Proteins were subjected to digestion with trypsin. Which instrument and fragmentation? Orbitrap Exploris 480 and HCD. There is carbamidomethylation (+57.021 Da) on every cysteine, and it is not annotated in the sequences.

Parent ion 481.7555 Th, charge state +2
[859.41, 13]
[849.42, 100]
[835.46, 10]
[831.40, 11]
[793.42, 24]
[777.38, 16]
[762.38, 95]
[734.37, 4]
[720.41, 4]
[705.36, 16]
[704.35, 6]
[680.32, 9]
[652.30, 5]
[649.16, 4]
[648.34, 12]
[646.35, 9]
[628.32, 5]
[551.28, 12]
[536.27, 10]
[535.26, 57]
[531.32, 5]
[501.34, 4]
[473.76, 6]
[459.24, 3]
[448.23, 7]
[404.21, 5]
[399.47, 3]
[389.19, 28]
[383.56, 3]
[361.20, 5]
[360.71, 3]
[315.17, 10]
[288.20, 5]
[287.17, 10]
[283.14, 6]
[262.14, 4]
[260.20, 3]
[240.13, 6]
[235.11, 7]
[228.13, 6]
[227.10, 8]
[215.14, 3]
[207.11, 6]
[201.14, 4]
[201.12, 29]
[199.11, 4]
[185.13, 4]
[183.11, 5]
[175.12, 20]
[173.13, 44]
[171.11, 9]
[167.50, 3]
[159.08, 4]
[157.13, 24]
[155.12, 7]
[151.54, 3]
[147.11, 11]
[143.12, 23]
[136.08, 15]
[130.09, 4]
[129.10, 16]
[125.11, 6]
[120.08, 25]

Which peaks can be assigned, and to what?
849.42 y8; 762.38 y7; 535.26 y4; 173.13 a2; 201.12 b2; 143.12 internal GI-CO; 175.12 y1; 705.36 y6; 648.34 y5; 831.40 y8-H2O; 315.17 b4; 287.17 a4; 171.11 internal GI; 448.23 y3; 228.13 internal GGI; 240.13 b3-H2O; 183.11 b2-H2O; 361.20 y2

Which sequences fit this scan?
{"LSGGISSWR": 0.99}

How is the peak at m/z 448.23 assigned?
What appears at m/z 448.23 is y3, namely the last 3 residues (SWR), charge 1+.

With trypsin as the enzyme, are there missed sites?
Zero missed sites.

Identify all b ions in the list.
b2 and b4.

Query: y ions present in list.
y1, y2, y3, y4, y5, y6, y7 and y8.